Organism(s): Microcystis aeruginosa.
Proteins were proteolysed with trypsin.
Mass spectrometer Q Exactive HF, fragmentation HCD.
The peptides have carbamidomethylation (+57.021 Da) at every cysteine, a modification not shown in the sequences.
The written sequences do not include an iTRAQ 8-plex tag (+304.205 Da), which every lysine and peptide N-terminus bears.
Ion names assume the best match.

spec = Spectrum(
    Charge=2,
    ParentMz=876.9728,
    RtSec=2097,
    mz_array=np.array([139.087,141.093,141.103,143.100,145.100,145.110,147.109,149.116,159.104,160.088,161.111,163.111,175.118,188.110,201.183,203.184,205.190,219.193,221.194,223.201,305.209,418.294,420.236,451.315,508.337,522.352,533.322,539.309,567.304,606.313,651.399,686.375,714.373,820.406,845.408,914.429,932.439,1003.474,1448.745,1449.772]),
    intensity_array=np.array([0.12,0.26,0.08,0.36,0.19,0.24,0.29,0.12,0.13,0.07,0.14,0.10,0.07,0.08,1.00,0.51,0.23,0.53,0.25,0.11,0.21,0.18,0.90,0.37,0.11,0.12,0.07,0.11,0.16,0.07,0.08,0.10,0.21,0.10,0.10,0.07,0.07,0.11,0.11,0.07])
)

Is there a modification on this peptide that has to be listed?
No, nothing to report.

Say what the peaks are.
420.236 -> b1 | 451.315 -> y1 | 305.209 -> intact tag | 714.373 -> b3 | 567.304 -> b2 | 522.352 -> y2 | 539.309 -> a2 | 1003.474 -> b6 | 686.375 -> a3 | 845.408 -> b4 | 651.399 -> y3 | 932.439 -> b5 | 914.429 -> b5-H2O

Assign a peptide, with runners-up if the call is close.
DFFMSAVEAK
How sure: firm, 99%

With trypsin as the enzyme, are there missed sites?
Missed cleavages: none.